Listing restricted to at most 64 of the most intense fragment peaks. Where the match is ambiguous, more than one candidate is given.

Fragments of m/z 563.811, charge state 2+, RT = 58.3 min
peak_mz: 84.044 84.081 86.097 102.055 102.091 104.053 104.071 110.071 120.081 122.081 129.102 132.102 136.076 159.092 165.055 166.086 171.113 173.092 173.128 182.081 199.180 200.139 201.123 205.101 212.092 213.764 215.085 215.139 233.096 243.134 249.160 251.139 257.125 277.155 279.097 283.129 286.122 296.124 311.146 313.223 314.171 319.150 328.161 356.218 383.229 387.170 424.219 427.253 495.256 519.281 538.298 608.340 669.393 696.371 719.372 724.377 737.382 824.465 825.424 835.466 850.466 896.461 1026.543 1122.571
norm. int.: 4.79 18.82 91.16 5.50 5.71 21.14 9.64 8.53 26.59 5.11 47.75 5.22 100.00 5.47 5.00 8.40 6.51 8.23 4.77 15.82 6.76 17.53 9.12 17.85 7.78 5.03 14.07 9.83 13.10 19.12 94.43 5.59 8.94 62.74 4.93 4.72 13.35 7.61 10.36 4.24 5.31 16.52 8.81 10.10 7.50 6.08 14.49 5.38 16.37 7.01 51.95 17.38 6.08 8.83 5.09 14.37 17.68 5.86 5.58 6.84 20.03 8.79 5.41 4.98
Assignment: YLIEIAKNY
Posterior probability: 0.99
Cleavages seen: 7 of 8; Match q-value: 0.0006; Source protein: IST1 homolog (IST1, P53990); Position in protein: 165-173; Organism: Homo sapiens; Measured neutral mass: 1125.607 Da
Annotated peaks: imm. E-H2O (84.044); imm. K-NH3 (84.081); imm. L/I (86.097); imm. E (102.055); imm. Y (136.076); y1 (182.081); internal-AK (200.139); internal-IE-CO (215.139); internal-IE (243.134); a2 (249.160); b2 (277.155); y2-NH3 (279.097); y2 (296.124); internal-IAK (313.223); internal-EIA (314.171); internal-LIE (356.218); y3 (424.219); internal-IEIA (427.253); y4 (495.256); b4 (519.281); y5 (608.340); y6-H2O (719.372); y6 (737.382); y7 (850.466)

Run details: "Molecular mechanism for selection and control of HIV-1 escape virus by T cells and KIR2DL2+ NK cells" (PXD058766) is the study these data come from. Organisms in this study: Homo sapiens and Human immunodeficiency virus 1. The study examines how HLA-C*12:02-restricted CD8+ T cells select an HIV-1 Pol escape mutant (PolV472A) and how KIR2DL2+ NK cells recognise cells infected with it. HLA class I immunopeptidomes were profiled from CD4.221-C*12:02 cells infected with wild-type NL4-3 or the PolV472A mutant virus, each sample split into odd and even HPLC fraction pools. Recorded for this sample: strain: CD4.221-C*12:02; material: B lymphoblastoid cells; treatment: HIV-1 NL4-3 PolV472A infection; genotype: virus Pol V472A mutant; time: 3 days post infection; extract: HLA class I peptides (W6/32 immunoprecipitation); fraction: odd fraction pool. Peptides analyzed as is, no protease digest. The instrument was Q Exactive HF.